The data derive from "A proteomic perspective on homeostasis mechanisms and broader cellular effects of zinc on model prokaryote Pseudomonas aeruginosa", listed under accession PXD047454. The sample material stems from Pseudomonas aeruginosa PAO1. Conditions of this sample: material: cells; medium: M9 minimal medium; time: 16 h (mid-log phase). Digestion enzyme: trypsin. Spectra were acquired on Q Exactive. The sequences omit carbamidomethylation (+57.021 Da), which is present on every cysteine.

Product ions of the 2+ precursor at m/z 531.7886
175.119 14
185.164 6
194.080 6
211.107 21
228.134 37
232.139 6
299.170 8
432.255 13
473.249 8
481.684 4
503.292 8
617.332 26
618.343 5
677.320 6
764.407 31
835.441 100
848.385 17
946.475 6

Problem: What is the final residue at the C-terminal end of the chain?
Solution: It is arginine (R).

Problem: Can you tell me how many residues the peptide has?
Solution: The peptide is 10 residues long.

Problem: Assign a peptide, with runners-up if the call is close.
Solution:
#1 VQAFNASIGR [firm]

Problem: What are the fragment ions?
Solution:
175.119 y1
211.107 b2-NH3
228.134 b2
232.139 y2
299.170 b3
432.255 y4
473.249 y9-H2O^2
503.292 y5
617.332 y6
764.407 y7
835.441 y8
946.475 y9-NH3

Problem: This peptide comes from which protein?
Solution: HTH-type transcriptional regulator PtxS (ptxS, G3XD97), residues 206 to 215.

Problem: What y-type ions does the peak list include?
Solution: y1, y2, y4, y5, y6, y7 and y8.

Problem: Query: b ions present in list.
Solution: b2 and b3.

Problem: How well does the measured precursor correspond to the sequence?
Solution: That is an error of +0.8 ppm, since the calculated m/z is 531.7882.